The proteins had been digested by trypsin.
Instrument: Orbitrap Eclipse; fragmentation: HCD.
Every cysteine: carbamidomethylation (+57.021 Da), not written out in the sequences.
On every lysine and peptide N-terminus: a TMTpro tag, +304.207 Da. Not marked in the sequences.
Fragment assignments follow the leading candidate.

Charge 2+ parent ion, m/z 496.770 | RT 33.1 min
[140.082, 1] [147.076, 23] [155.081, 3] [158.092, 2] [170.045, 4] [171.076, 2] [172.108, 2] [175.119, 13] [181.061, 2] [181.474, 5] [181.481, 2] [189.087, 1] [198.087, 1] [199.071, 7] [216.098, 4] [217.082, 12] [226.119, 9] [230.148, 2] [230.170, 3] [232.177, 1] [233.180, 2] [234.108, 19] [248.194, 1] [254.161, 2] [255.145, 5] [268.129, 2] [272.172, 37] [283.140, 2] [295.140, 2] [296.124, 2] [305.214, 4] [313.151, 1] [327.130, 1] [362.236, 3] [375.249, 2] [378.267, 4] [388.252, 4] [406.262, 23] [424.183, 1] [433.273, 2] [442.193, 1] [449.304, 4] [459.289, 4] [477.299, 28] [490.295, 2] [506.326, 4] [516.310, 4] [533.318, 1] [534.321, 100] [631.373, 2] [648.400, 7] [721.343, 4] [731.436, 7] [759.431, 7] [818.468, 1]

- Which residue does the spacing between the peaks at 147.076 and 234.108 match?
  The spacing of 87.032 matches serine (S), whose residue mass is 87.032.

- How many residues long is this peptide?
  Peptide length = 7 residues.

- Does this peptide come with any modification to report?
  None.

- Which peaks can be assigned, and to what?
  y1 147.076
int. GP 155.081
y2-H2O 216.098
y2-NH3 217.082
int. PQ 226.119
y2 234.108
int. GPQ 283.140
int. PQS-H2O 295.140
tag ion 305.214
int. PQS 313.151
a1 378.267
b1 406.262
y4-NH3 442.193
a2 449.304
b2-H2O 459.289
b2 477.299
a3 506.326
b3-H2O 516.310
b3 534.321
b4 631.373
a5 731.436
b5 759.431

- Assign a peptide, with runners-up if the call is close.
  TAGPQSQ (0.99)

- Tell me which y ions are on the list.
  y1 and y2.

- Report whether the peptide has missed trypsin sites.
  Count: 0.